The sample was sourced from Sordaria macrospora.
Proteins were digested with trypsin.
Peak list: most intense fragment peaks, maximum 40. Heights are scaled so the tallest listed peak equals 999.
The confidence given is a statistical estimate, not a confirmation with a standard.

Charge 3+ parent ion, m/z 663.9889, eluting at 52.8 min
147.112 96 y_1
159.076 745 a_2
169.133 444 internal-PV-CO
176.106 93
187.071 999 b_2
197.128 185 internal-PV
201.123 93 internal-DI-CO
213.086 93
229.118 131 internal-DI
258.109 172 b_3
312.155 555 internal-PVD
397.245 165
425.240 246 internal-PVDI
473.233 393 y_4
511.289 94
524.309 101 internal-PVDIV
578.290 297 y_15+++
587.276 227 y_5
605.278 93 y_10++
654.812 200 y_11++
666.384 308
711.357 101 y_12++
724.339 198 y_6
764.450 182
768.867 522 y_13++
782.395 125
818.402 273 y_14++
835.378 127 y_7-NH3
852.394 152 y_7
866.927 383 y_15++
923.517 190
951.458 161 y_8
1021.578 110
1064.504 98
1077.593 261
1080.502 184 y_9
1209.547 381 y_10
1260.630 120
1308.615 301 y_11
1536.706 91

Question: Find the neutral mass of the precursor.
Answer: 1988.945 Da, found by subtracting 1.00728 from the m/z and multiplying the difference by 3.

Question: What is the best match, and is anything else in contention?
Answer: DAAPVDIVEEVQHNPNDK 99%